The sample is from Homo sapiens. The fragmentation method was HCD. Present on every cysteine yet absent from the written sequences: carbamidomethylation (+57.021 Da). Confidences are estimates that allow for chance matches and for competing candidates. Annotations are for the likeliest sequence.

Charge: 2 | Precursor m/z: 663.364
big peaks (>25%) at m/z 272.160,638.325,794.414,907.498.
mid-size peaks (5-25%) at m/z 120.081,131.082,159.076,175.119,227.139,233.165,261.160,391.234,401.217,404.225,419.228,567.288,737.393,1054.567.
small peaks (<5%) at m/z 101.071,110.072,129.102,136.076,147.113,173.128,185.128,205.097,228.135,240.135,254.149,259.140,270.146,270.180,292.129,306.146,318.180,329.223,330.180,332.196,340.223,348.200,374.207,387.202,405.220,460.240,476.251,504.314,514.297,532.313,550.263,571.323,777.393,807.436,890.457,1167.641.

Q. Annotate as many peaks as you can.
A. imm. F 120.081, a2 131.082, imm. Y 136.076, b2 159.076, y1 175.119, int AL 185.128, int GVA 228.135, int LF-CO 233.165, b3-H2O 254.149, y2-NH3 259.140, int LF 261.160, int LGV 270.180, b3 272.160, int AYG 292.129, int FLG 318.180, y3-NH3 330.180, int ALF 332.196, y4-NH3 387.202, a4 391.234, b4-H2O 401.217, y4 404.225, b4 419.228, b5-H2O 514.297, b5 532.313, y5-NH3 550.263, y5 567.288, b6-H2O 571.323, y6 638.325, y7 737.393, y8-NH3 777.393, y8 794.414, y9 907.498, y10 1054.567, y11 1167.641

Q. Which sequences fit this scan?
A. SALFLGVAYGATR, 99%

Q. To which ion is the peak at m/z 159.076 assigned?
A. The signal at m/z 159.076 corresponds to b2, namely the first 2 residues (SA), charge 1+.